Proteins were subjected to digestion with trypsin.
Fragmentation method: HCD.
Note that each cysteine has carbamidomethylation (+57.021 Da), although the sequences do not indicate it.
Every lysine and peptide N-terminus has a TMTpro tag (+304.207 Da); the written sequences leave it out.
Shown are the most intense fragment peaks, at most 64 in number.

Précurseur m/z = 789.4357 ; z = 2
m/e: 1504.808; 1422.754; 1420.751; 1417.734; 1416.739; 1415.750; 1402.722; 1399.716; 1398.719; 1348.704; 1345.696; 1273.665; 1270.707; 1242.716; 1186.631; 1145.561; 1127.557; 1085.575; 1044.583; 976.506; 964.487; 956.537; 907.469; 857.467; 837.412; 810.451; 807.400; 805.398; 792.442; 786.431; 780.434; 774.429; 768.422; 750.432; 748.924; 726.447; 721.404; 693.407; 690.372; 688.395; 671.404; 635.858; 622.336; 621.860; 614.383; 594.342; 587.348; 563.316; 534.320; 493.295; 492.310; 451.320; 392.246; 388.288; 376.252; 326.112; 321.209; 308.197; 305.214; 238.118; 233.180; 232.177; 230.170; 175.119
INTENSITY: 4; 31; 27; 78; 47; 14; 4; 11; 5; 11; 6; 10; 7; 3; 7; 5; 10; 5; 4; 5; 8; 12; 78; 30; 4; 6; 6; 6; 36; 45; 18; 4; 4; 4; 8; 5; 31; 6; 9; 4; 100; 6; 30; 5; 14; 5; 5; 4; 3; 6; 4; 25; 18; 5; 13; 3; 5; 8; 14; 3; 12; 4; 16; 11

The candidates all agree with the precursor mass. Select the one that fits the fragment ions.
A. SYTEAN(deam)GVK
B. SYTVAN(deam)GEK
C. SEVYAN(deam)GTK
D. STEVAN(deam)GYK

Candidate D.

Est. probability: 99%
Peak annotations:
* 451.320 = y1
* 614.383 = y2
* 671.404 = y3
* 786.431 = y4
* 857.467 = y5
* 956.537 = y6
* 1085.575 = y7
* 1186.631 = y8
* 392.246 = b1
* 493.295 = b2
* 622.336 = b3
* 721.404 = b4
* 792.442 = b5
* 907.469 = b6
* 964.487 = b7
* 1127.557 = b8
* 768.422 = y4-H2O
* 774.429 = b5-H2O
* 594.342 = a3
* 693.407 = a4
* 780.434 = precursor-H2O^2
* 305.214 = intact tag